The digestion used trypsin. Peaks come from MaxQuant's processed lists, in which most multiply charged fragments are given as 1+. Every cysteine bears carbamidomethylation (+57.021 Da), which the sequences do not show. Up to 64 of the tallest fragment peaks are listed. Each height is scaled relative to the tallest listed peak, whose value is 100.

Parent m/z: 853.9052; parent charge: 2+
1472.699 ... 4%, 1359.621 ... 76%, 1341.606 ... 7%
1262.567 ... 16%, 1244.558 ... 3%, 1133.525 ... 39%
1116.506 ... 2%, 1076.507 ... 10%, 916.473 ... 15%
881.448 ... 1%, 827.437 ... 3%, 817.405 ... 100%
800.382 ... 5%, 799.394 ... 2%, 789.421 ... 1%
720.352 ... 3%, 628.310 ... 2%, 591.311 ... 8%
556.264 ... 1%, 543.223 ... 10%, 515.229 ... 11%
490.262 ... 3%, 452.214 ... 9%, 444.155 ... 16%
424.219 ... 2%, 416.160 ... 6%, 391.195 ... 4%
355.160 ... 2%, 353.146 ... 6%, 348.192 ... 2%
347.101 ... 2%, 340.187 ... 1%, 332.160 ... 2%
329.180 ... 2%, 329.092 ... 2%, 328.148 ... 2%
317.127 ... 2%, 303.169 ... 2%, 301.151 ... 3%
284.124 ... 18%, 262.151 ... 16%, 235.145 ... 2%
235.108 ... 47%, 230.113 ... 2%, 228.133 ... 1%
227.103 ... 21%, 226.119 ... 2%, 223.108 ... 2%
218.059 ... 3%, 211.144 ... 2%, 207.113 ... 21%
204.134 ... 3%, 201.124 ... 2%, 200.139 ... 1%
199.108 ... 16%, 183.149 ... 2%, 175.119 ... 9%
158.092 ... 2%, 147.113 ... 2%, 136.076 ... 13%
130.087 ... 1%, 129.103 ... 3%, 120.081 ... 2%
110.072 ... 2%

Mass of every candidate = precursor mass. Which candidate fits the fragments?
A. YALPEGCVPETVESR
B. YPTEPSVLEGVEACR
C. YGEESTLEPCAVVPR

A, peptide YALPEGCVPETVESR.

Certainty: secure, 99%
What each peak is: 175.119 [y1+]; 262.151 [y2+]; 391.195 [y3+]; 490.262 [y4+]; 591.311 [y5+]; 720.352 [y6+]; 817.405 [y7+]; 916.473 [y8+]; 1076.507 [y9+]; 1133.525 [y10+]; 1262.567 [y11+]; 1359.621 [y12+]; 1472.699 [y13+]; 235.108 [b2+]; 348.192 [b3+]; 1116.506 [b10+]; 158.092 [y1-NH3+]; 799.394 [y7-H2O+]; 800.382 [y7-NH3+]; 1244.558 [y11-H2O+]; 1341.606 [y12-H2O+]; 207.113 [a2+]; 183.149 [int. LP-CO]; 199.108 [int. PE-CO]; 201.124 [int. TV]; 211.144 [int. LP]; 218.059 [int. GC]; 227.103 [int. PE]; 284.124 [int. PEG]; 317.127 [int. GCV]; 328.148 [int. PET]; 329.092 [int. EGC-H2O]; 340.187 [int. LPE]; 347.101 [int. EGC]; 444.155 [int. PEGC]; 543.223 [int. PEGCV]; 556.264 [int. PETVE]; 136.076 [immonium Y]